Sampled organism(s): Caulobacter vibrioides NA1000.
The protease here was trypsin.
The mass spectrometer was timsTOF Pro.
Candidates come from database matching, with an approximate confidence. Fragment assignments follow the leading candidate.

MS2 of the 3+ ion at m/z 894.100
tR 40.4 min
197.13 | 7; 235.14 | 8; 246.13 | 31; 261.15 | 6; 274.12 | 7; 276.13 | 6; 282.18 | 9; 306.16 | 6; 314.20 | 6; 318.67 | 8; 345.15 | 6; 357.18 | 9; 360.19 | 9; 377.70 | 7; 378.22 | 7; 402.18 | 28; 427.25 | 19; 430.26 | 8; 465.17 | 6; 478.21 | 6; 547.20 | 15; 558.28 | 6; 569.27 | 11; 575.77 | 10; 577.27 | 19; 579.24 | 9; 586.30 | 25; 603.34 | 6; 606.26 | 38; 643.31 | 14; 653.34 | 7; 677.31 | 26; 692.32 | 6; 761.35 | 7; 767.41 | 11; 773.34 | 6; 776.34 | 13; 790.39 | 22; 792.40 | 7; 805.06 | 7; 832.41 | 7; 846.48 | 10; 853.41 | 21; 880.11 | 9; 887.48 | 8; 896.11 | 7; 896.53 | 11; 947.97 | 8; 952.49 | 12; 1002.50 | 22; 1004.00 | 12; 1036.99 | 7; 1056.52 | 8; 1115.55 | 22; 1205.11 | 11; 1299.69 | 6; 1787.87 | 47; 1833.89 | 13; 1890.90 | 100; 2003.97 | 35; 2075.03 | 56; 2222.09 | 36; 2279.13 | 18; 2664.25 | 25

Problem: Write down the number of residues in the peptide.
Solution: 26 residues in total.

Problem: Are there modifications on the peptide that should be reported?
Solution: Yep: carbamidomethylation on C1.

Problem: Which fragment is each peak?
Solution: 261.15 = y2 +NK; 653.34 = y6; 853.41 = y8 +AE; 952.49 = y9 +V; 1115.55 = y10 +Y; 558.28 = y10 2+; 1299.69 = y12 +AI; 1833.89 = y18; 1890.90 = y19 +G; 2003.97 = y20 +L; 1002.50 = y20 2+; 2075.03 = y21 +A; 2222.09 = y22 +F; 2279.13 = y23 +G; 274.12 = b2 +C[Carbamidomethyl]L; 402.18 = b3 +Q; 606.26 = b5 +GF; 677.31 = b6 +A; 790.39 = b7 +L; 246.13 = a2; 276.13 = GFA internal; 357.18 = LGGE internal

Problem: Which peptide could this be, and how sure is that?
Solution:
1. C[Carbamidomethyl]LQGFALGGEYGGAAIYVAEHSPANK, very strong

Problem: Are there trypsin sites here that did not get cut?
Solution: The peptide contains none.

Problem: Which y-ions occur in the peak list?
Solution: y2, y6, y8, y9, y10, y12, y18, y19, y20, y21, y22 and y23.

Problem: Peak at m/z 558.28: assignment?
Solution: The ion at m/z 558.28 is y10 2+, corresponding to the last 10 residues (YVAEHSPANK), charge 2+.

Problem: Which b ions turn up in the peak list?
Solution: b2, b3, b5, b6 and b7.